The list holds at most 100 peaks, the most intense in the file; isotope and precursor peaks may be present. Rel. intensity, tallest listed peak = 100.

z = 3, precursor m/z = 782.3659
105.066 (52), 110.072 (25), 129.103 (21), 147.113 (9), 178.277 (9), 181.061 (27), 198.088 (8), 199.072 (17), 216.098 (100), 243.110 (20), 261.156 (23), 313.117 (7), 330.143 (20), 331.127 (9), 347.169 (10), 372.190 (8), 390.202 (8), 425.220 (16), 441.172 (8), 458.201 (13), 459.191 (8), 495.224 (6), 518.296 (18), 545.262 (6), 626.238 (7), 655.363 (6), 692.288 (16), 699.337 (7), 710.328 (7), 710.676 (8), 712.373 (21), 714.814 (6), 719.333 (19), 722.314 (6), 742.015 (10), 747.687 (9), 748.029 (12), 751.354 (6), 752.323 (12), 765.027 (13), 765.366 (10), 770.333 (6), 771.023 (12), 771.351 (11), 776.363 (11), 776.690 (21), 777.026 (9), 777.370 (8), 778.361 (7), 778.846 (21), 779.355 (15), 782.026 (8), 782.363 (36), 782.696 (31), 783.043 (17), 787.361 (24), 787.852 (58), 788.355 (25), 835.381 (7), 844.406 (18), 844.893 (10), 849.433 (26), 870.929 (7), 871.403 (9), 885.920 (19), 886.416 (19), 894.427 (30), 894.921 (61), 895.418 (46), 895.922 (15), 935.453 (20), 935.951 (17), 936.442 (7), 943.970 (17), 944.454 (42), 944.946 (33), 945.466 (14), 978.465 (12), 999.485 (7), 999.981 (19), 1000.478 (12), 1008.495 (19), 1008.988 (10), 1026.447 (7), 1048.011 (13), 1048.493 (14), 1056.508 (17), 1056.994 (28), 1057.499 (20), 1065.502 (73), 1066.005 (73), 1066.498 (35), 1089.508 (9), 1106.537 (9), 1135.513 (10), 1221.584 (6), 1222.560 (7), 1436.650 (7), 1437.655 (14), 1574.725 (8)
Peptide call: SQNQVTIHSQ[Deamidated]DQEHGHKENK (fairly high, 90%)
Modifications: deamidation on Q10
Calculated mass: 2344.0792 Da
Explained intensity: 67%
From protein: Semenogelin-2 (SEMG2, Q02383)
Location: 326-345
Protein's organism: Homo sapiens
Measured neutral mass: 2344.076 Da
Residues the ladder does not order: S1-Q2, S9-Q10
Fragment matches: 216.098 -> b2, 1065.502 -> y18^2, 1066.005 -> y18^2 isotope, 894.921 -> y15^2, 787.852 -> y13^2, 895.418 -> y15^2 isotope, 944.454 -> y16^2, 1066.498 -> y18^2 2nd isotope, 1056.994 -> y18-NH3^2, 849.433 -> y7, 788.355 -> y13^2 isotope, 110.072 -> imm H, 261.156 -> y2, 712.373 -> y6, 776.690 -> prec-NH3^3, 129.103 -> y1-H2O, 778.846 -> y13-H2O^2, 935.453 -> y16-H2O^2, 1057.499 -> y18-NH3^2 isotope, 330.143 -> b3, 243.110 -> internal QN, 886.416 -> y15-H2O^2 isotope, 999.981 -> y17-NH3^2, 719.333 -> y12^2, 885.920 -> y15-H2O^2, 1008.495 -> y17^2, 844.406 -> y14^2, 518.296 -> y4, 1056.508 -> y18-H2O^2, 199.072 -> b2-NH3, 935.951 -> y16-H2O^2 isotope, 425.220 -> y7^2, 895.922 -> y15^2 2nd isotope, 1437.655 -> y12, 458.201 -> b4, 978.465 -> y8, 1000.478 -> y17-NH3^2 isotope, 776.363 -> prec-H2O^3, 1008.988 -> y17^2 isotope, 777.026 -> prec-NH3^3 isotope, 1106.537 -> y9, 147.113 -> y1, 1089.508 -> y9-NH3, 372.190 -> y3-H2O, 198.088 -> b2-H2O, 390.202 -> y3, 710.676 -> y18^3, 441.172 -> b4-NH3, 1574.725 -> y13, 1222.560 -> b11-NH3, 710.328 -> y12-H2O^2, 999.485 -> y17-H2O^2, 835.381 -> y14-H2O^2, 313.117 -> b3-NH3, 545.262 -> y9-NH3^2, 655.363 -> y5, 1221.584 -> y10

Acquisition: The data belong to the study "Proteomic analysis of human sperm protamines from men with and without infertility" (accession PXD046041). Origin (species): Homo sapiens. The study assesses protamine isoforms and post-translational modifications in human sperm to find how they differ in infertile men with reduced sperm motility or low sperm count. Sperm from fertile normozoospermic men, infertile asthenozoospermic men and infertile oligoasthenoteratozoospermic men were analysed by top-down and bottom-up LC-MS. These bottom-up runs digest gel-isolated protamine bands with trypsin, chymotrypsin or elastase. Experimental condition: material: sperm; extract: acid-extracted protamines, gel bands of protamine 1 and 2. Digest: trypsin. The peptides were measured on Orbitrap Fusion Lumos.